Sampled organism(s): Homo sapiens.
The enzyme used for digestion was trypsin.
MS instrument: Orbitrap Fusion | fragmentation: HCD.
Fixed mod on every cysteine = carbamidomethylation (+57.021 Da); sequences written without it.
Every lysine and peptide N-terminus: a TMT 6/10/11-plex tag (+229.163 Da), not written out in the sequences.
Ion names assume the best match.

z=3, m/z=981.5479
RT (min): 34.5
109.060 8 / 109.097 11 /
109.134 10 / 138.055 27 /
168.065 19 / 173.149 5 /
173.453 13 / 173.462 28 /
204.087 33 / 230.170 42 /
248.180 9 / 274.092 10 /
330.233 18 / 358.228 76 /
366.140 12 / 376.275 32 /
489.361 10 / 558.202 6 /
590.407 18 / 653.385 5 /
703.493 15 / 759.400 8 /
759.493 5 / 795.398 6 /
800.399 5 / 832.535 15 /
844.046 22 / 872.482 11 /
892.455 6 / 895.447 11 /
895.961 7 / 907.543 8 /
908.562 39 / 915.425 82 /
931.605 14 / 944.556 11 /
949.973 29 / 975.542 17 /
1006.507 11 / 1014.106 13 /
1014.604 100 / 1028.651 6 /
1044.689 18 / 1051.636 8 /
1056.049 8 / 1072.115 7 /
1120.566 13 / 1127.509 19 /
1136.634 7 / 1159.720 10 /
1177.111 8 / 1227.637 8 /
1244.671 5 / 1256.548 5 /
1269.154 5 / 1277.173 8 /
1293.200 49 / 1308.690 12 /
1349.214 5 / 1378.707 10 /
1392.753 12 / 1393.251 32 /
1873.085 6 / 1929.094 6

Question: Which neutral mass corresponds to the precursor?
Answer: The m/z less the proton mass (1.00728), all multiplied by 3, is 2941.622 Da.

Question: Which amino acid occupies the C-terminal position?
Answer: That is lysine (K).

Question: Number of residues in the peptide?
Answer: The peptide has 20 residues.

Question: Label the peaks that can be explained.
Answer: 376.275 y(1)+ +K, 489.361 y(2)+ +L, 590.407 y(3)+ +T, 703.493 y(4)+ +I, 832.535 y(5)+ +E, 931.605 y(6)+ +V, 1044.689 y(7)+ +L, 1159.720 y(8)+ +D, 844.046 y(11)++ +GIK, 908.562 y(12)++ +E, 1014.604 y(14)++ +PD, 1072.115 y(15)++ +D, 1136.634 y(16)++ +E, 1244.671 y(18)++ +SE, 1293.200 y(19)++ +P, 358.228 b(1)+ +Q, 800.399 b(5)+, 915.425 b(6)+ +D, 1127.509 b(8)+ +PD, 1256.548 b(9)+ +E, 892.455 b(12)++ +GIK, 949.973 b(13)++ +D, 1006.507 b(14)++ +L, 1056.049 b(15)++ +V, 1120.566 b(16)++ +E, 1177.111 b(17)++ +I, 1227.637 b(18)++ +T, 330.233 a(1)+, 975.542 p-H2O+++, 558.202 int. PSEED, 230.170 whole tag

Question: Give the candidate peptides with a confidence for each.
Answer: QPSEEDPDEGIKDLVEITLK
Conf.: confident, 99%
Could also be: none

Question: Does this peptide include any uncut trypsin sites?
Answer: The number of missed sites is 1: after K12.

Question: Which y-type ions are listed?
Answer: y1, y2, y3, y4, y5, y6, y7, y8, y11, y12, y14, y15, y16, y18 and y19.

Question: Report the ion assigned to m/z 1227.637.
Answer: Ion b(18)++ is the peak at m/z 1227.637: the first 18 residues (QPSEEDPDEGIKDLVEIT), charge 2+.